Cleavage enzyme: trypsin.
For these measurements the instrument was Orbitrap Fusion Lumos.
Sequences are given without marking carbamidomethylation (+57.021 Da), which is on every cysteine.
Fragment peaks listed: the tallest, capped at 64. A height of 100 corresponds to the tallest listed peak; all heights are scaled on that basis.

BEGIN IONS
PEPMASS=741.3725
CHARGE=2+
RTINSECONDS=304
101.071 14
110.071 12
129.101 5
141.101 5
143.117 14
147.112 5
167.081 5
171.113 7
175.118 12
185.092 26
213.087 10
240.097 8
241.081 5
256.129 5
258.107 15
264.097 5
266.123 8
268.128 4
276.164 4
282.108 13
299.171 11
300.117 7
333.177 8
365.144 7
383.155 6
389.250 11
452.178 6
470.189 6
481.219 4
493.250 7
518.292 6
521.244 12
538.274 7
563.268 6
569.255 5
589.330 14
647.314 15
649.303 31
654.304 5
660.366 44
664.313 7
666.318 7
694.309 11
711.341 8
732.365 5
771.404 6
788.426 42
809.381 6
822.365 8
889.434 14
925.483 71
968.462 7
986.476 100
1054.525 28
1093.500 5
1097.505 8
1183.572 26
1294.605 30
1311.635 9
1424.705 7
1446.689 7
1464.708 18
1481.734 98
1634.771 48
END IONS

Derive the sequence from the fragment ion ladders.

For precursor m/z 741.3725 and charge 2+: neutral mass 1480.730 Da.

y series (read from the C-terminus; start 19.018, water plus a proton):
y1 175.118: +156.100 = R
y2 276.164: +101.046 = T
y3 389.250: +113.086 = L/I
y4 518.292: +129.042 = E
y5 589.330: +71.038 = A
y6 660.366: +71.036 = A
y7 788.426: +128.060 = Q
y8 925.483: +137.057 = H
y9 1054.525: +129.042 = E
y10 1183.572: +129.047 = E
y11 1311.635: +128.063 = Q
y12 1424.705: +113.070 = L/I
Last y ion to whole peptide (MH+): 57.03 = G

b series from the N-terminal end, starting value H+ (1.007):
b2 171.113: +170.106 = a mass that would fit A + V, or G + L/I
b3 299.171: +128.058 = Q
b? 694.309: +395.138 = residues left unassigned
b? 822.365: +128.056 = Q
b? 1093.500: +271.135 = a mass that would fit D + R
Between the last b ion and the whole peptide (MH+ - H2O): 370.23 = residues left unassigned

It matches GLQEEHQAAELTR, which is 1480.727 Da by calculation. The steps do not tell L from I, so the letters chosen there are not shown by the ladders.

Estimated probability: 0.99
Assignments: 101.071: imm Q; 110.071: imm H; 143.117: a2; 171.113: b2; 175.118: y1; 240.097: internal QE-H2O; 258.107: internal QE; 266.123: internal HQ; 276.164: y2; 299.171: b3; 389.250: y3; 518.292: y4; 589.330: y5; 647.314: y11-H2O^2; 660.366: y6; 666.318: a6; 694.309: b6; 732.365: precursor-H2O^2; 771.404: y7-NH3; 788.426: y7; 822.365: b7; 925.483: y8; 1054.525: y9; 1093.500: b10; 1183.572: y10; 1294.605: y11-NH3; 1311.635: y11; 1424.705: y12; 1481.734: precursor